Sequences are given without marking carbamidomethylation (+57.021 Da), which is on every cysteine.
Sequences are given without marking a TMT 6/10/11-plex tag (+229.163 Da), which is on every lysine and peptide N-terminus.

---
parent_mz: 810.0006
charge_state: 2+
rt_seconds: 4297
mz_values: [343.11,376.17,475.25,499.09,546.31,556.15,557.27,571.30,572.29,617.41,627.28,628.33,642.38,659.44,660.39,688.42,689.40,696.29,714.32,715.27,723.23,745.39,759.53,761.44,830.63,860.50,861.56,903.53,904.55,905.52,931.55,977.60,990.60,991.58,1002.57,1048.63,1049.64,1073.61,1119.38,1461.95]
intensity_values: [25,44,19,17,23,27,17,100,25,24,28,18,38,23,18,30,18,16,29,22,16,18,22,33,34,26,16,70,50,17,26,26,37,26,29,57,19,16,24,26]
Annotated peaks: 376.17 (y1 +K); 475.25 (y2 +V); 546.31 (y3 +A); 617.41 (y4 +A); 688.42 (y5 +A); 759.53 (y6 +A); 830.63 (y7 +A); 977.60 (y8 +F); 1048.63 (y9 +A); 343.11 (b1 +L); 571.30 (b3 +LD); 642.38 (b4 +A); 860.50 (b6 +FA); 931.55 (b7 +A); 1002.57 (b8 +A); 1073.61 (b9 +A); 761.44 (a5); 572.29 (b3 isotope); 861.56 (b6 isotope); 1049.64 (y9 isotope)
Suggested sequence: LLDAFAAAAAVK 0.99
Precursor error: +0.4 ppm
Intensity explained: 55%
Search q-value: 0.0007
Measured neutral mass: 1617.987 Da
Stretches of unproven order: L2-D3

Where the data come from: Organism: Pelagomonas calceolata. Conditions of this sample: strain: CCMP1756; material: cells; medium: Aquil synthetic seawater; mixed conditions: iron replete, deplete and resupply at high and low light, day and night, plus pooled reference; fraction: 3. Protein digestion was performed with trypsin. Setup: LTQ Orbitrap Velos, CID. Low-resolution MS/MS; allow 0.5 m/z on fragment masses.